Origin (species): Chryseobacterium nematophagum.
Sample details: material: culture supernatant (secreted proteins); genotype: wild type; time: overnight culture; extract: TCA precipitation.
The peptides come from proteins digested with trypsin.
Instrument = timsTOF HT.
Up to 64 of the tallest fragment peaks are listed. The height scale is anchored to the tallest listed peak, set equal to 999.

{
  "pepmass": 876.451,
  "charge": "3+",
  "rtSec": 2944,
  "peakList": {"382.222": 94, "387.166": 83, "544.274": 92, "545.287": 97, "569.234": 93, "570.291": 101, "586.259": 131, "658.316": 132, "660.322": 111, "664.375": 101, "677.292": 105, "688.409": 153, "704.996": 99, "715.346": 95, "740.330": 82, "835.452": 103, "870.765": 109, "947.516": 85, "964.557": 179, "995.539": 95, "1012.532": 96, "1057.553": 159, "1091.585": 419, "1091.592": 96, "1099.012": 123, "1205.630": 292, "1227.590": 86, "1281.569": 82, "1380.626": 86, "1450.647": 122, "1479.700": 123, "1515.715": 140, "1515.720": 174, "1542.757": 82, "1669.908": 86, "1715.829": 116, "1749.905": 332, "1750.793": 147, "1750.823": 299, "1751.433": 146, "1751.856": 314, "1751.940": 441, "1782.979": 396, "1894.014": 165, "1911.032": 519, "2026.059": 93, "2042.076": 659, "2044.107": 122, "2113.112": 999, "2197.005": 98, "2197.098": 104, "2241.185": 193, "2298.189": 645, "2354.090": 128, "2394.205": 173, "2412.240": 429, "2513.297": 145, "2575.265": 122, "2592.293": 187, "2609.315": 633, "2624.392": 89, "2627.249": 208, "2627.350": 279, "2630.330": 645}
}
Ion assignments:
m/z 387.17: b4
m/z 569.23: b6-NH3
m/z 586.26: b6
m/z 664.38: y11++
m/z 688.41: y6
m/z 835.45: y14++
m/z 870.77: precursor-NH3+++
m/z 964.56: y8
m/z 1012.53: y17-H2O++
m/z 1669.91: y14
m/z 1782.98: y15
m/z 1894.01: y16-NH3
m/z 1911.03: y16
m/z 2042.08: y17
m/z 2113.11: y18
m/z 2241.19: y19
m/z 2298.19: y20
m/z 2394.21: y21-H2O
m/z 2412.24: y21
m/z 2513.30: y22
Possible peptides:
#1 NTNGQAMQIDNLSYIYLGNRLTK (near certain)
Monoisotopic mass: 2626.3173 Da
Share of listed intensity explained: 42%
Backbone bonds with an ion: 12 of 22
Species: Chryseobacterium nematophagum
Neutral mass: 2626.331 Da
Residues whose order the peaks leave open: D10-L12, S13-I15, Y16-L17, G18-K23